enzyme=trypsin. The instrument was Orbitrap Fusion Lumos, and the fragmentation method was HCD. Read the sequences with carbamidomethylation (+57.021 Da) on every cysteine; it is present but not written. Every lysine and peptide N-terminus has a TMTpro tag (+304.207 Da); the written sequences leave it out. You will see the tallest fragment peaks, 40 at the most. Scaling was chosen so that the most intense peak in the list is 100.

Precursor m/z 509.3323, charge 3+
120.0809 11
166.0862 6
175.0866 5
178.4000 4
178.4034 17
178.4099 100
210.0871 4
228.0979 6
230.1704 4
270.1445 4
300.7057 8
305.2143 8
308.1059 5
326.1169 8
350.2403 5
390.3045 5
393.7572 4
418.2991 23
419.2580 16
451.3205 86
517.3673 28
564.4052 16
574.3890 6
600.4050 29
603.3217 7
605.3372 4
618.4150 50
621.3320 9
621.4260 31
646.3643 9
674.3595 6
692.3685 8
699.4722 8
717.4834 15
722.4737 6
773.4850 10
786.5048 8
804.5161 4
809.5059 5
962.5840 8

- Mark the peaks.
  305.2143 -> tag ion, 390.3045 -> a1, 418.2991 -> b1, 451.3205 -> y1, 517.3673 -> b2, 564.4052 -> y2, 600.4050 -> b3-H2O, 618.4150 -> b3, 621.4260 -> y3, 699.4722 -> b4-H2O, 717.4834 -> b4, 722.4737 -> y4, 786.5048 -> b5-H2O, 804.5161 -> b5, 809.5059 -> y5, 962.5840 -> b7

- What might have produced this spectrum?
  IVTVSTGIK
Confidence: 99%

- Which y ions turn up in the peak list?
  y1, y2, y3, y4 and y5.

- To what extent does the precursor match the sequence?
  With a calculated m/z of 509.3318, the error comes to +0.9 ppm.

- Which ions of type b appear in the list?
  b1, b2, b3, b4, b5 and b7.

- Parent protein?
  Shugoshin 2 (SGO2, Q562F6), residues 375 to 383.